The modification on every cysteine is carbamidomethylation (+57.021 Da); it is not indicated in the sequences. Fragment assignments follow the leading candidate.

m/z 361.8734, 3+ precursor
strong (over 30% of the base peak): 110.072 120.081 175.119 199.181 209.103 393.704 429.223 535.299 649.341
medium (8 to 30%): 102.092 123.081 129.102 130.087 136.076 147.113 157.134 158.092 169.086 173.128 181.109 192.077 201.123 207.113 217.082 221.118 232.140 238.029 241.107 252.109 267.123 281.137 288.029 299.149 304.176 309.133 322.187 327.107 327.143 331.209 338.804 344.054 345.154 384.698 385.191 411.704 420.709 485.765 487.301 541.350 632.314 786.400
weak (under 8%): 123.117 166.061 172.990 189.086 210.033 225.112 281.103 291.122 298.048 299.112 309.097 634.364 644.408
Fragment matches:
175.119  y1
232.140  y2
331.209  y3
535.299  y5
649.341  y6
786.400  y7
393.704  y7^2+
429.223  y8^2+
485.765  y9^2+
158.092  y1-NH3
632.314  y6-NH3
385.191  y7-NH3^2+
420.709  y8-NH3^2+
199.181  a2
181.109  AH-CO internal
209.103  AH internal
252.109  HN internal
309.133  HNG internal
322.187  LAH internal
110.072  H immonium
120.081  F immonium
Proposed peptides:
1. ILAHNGFVGR (prob. 99%)
Elemental formula: C49H78N16O12 | Theoretical neutral mass: 1082.5985 Da | Taxon: Mus musculus | Stretches of unproven order: G6-F7

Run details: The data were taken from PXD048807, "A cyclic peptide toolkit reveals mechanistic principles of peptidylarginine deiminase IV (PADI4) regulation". Source organism: Mus musculus. Proteins were digested with trypsin. Instrument = Q Exactive; fragmentation = HCD.